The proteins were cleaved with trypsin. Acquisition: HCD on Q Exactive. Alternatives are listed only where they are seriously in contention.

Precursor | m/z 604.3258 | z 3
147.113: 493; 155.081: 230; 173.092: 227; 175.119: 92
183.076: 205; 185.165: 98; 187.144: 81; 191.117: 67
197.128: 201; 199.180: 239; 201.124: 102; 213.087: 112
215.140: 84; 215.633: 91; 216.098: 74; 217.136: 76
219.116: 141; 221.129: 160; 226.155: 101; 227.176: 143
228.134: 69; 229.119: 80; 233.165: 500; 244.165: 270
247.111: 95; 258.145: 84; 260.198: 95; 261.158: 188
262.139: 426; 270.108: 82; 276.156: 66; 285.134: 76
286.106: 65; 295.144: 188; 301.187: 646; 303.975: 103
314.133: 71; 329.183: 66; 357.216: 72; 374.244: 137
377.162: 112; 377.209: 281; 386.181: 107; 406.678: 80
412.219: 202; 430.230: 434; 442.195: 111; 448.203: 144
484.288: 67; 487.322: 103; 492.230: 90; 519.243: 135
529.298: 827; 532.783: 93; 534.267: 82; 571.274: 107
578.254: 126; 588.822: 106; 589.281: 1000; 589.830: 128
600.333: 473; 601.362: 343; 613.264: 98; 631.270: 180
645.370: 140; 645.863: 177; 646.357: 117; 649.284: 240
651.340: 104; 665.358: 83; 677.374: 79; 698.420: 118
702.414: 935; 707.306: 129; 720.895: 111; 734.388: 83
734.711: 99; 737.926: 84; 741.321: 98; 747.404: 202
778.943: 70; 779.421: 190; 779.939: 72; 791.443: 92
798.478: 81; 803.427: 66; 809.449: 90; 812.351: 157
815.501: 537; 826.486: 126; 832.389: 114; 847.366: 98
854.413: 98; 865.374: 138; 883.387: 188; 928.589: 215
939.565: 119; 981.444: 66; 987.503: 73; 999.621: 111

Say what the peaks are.
y1 at 147.113 | a2 at 219.116 | y4++ at 244.165 | b2 at 247.111 | y2 at 260.198 | y5++ at 301.187 | int. LTN at 329.183 | y3-NH3 at 357.216 | y3 at 374.244 | y4 at 487.322 | b5 at 578.254 | y5 at 601.362 | b6-H2O at 631.270 | b6 at 649.284 | y6 at 702.414 | y7-NH3 at 798.478 | b7 at 812.351 | y7 at 815.501 | b8-H2O at 865.374 | b8 at 883.387 | y8 at 928.589 | y9 at 999.621

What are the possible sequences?
M(+15.99)VETTAYALLTNLNLK
Chance of being right: 0.99

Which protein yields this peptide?
Complement component 5 (C5, A0A0F6QMJ3), residues 1247 to 1262.

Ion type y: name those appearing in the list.
y1, y2, y3, y4, y5, y6, y7, y8 and y9.